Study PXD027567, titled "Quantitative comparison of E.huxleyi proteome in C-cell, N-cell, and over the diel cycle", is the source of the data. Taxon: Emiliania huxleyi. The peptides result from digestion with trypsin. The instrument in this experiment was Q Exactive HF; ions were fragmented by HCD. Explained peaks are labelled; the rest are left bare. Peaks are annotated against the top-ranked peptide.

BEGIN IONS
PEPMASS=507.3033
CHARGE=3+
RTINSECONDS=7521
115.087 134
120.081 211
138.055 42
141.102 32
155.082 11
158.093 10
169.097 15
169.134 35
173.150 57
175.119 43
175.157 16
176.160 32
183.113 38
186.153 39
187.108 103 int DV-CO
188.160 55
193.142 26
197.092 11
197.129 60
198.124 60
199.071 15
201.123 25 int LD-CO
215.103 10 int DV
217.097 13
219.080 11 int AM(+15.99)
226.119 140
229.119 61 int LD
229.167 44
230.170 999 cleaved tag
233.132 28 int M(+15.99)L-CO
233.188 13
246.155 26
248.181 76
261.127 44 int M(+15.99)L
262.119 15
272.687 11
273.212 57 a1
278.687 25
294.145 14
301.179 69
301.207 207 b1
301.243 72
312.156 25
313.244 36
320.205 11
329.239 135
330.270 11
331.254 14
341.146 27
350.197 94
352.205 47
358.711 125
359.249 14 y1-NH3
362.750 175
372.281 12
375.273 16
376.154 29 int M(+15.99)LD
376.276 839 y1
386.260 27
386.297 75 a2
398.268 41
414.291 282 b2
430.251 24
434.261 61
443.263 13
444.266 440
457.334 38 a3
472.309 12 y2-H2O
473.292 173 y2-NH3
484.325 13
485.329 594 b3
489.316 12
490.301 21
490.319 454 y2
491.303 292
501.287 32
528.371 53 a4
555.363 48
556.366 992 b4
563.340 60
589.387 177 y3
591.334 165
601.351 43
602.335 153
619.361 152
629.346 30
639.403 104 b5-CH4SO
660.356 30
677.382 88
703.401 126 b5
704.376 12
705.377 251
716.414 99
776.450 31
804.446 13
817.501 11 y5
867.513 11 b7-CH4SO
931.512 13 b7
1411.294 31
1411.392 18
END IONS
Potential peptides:
1. (+229.16)-AIAAM(+15.99)LDVNK(+229.16) | 99%
Modifications: a TMT 6/10/11-plex tag on the N-terminus, oxidation on M5 and a TMT 6/10/11-plex tag on K10
Theoretical neutral mass: 1518.8845 Da
Error: +2.3 ppm
Bonds covered: 8 of 9
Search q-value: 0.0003
Protein: Uncharacterized protein (EHUX00137_LOCUS42486, R1C5H6)
Measured neutral mass: 1518.888 Da
Residues whose order the peaks leave open: L6-D7
Probable co-eluting peptide: (+229.16)-VDFNVPQDK(+229.16)/3 at m/z 507.29, with 444.266: b2, 491.303: y2, 591.334: b3, 619.361: y3, 705.377: b4, 716.414: y4, 804.446: b5